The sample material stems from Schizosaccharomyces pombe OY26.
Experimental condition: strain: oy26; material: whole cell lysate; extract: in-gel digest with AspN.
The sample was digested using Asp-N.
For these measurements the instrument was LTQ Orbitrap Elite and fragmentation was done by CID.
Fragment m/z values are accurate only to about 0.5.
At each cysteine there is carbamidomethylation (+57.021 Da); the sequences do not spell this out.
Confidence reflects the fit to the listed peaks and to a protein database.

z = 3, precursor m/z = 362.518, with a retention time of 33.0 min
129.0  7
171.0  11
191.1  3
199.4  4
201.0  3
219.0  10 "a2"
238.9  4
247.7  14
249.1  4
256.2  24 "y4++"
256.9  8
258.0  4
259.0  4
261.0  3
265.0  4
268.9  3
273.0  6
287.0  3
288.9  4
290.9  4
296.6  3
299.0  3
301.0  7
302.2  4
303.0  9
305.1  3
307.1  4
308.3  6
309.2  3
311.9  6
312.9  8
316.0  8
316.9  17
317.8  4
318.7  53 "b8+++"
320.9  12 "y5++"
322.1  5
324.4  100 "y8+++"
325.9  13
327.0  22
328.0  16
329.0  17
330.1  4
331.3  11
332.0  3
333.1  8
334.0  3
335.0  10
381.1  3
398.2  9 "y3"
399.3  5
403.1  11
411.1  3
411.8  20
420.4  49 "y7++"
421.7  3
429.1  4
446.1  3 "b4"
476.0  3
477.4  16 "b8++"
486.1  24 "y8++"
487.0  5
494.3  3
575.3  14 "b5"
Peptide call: DMKAELHKN (prob. 99%)
Mods: none; Elemental formula: C45H76N14O15S; Explained intensity: 47%; Cleavages seen: 6 of 8; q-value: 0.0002; From protein: La protein homolog (sla1, P87058); Residues: 239-247; Protein's organism: Schizosaccharomyces pombe; Neutral mass: 1084.532 Da; Order not fixed by the main ion series: K3-A4, H7-K8